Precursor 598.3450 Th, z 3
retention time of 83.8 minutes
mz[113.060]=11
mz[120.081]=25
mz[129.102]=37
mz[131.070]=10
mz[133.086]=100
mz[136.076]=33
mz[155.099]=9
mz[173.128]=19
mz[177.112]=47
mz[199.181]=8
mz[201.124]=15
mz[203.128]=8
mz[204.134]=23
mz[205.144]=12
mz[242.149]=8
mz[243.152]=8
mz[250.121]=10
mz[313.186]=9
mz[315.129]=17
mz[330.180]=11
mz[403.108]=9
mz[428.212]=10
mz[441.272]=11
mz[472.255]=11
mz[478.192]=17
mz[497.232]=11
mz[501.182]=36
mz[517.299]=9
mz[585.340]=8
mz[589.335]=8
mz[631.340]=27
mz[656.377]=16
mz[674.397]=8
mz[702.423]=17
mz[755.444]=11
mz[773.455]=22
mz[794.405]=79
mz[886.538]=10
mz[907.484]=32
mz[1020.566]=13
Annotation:
794.41  y7
136.08  immonium Y
907.48  y8
631.34  y6
120.08  immonium F
204.13  y2
773.46  b8
173.13  a2
315.13  NEA internal
702.42  b7
478.19  YNEA internal
201.12  b2
1020.57  y9
330.18  b3-H2O
755.44  b8-H2O
886.54  b9
428.21  NEAL internal
517.30  y5
313.19  GALA internal
589.34  b6
242.15  LGA internal
Likeliest peptide: VTFLGALALIYNEALKG 0.99
Elemental formula: C85H137N19O23
Monoisotopic mass: 1792.0135 Da
Precursor error: -0.2 ppm
Explained intensity: 53%
Backbone bonds with an ion: 9 of 16
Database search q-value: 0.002
Protein: Protein S100-A6 (S100A6, P06703)
Location: 74-90
Taxon: Homo sapiens

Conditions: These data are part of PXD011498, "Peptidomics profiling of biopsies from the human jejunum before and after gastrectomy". The analysed material came from Homo sapiens. Sample details: material: jejunum biopsy tissue; extract: peptides, guanidine HCl homogenate, acetonitrile precipitation, HLB solid phase extraction, reduced and alkylated. No protease was added before measurement. Source instrument: Q Exactive.